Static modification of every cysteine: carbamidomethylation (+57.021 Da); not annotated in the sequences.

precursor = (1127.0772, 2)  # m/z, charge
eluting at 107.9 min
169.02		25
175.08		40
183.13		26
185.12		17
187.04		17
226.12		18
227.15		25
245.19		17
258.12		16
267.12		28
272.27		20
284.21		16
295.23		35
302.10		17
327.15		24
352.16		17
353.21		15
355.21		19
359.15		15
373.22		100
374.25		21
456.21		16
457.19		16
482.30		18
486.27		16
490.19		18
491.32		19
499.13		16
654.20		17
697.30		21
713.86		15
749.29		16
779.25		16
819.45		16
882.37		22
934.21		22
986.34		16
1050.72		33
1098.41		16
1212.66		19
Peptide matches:
  M[+15.9949]FGFTAADALGQSLDLIIPEK | 90%
Chemical formula: C102H161N23O32S | Mass error: -0.0 ppm | Explained intensity: 35% | Backbone bonds with an ion: 7 of 20 | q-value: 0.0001
Fragment ions: y3+ at 373.22, b2+ at 295.23, a2+ at 267.12, y3+ isotope at 374.25, y3-H2O+ at 355.21, y11+ at 1212.66, b3+ at 352.16, y2-H2O+ at 258.12, y4+ at 486.27, b11+ at 1098.41, b4+ at 499.13

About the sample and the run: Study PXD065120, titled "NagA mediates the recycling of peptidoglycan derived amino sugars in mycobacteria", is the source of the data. Source species: Mycolicibacterium smegmatis. Experimental condition: material: whole cells; medium: Middlebrook 7H9; time: mid-exponential phase (OD600 0.8); genotype: nagA deletion mutant. The digesting enzyme was trypsin. MS/MS acquired on Orbitrap Fusion. The fragment scans are low resolution (about ±0.5 m/z).